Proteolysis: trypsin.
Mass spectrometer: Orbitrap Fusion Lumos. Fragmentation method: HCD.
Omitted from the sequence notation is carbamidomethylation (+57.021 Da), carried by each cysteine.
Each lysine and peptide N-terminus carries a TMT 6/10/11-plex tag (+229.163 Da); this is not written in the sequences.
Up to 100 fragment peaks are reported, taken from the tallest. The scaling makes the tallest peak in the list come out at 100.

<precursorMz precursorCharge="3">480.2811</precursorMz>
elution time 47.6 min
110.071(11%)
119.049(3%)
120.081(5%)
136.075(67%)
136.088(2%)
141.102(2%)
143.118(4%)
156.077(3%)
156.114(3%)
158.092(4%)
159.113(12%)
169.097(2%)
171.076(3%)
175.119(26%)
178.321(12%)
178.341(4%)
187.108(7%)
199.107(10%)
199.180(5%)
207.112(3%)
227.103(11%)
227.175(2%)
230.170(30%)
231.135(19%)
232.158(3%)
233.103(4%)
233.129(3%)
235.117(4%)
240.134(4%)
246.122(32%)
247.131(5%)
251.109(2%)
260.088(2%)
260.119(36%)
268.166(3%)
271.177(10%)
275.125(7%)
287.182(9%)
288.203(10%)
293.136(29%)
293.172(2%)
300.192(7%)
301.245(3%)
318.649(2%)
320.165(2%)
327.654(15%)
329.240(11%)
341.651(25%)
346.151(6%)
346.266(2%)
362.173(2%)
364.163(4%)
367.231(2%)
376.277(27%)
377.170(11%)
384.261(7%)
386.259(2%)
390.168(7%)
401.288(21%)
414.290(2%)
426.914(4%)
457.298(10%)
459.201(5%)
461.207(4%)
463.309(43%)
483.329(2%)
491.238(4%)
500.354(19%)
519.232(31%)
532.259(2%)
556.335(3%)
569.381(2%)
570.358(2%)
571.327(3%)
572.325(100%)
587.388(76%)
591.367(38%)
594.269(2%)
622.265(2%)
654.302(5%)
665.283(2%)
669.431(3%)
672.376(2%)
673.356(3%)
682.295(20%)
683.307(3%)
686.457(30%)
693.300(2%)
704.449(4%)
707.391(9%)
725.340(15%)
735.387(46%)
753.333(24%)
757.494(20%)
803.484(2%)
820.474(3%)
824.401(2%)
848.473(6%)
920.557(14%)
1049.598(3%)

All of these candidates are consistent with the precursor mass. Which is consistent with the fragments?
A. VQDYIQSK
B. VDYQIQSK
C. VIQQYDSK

VQDYIQSK, candidate A. Ion types: b and y; matched: 10 for A, 8 for B and 4 for C.

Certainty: almost certain
Fragment annotation: imm Y 136.075; tag ion 230.170; y2²⁺ 232.158; y3-H2O²⁺ 287.182; a1 301.245; b1 329.240; y1 376.277; b2 457.298; y2 463.309; b3 572.325; y3 591.367; y4 704.449; a4 707.391; b4 735.387; a5 820.474; b5 848.473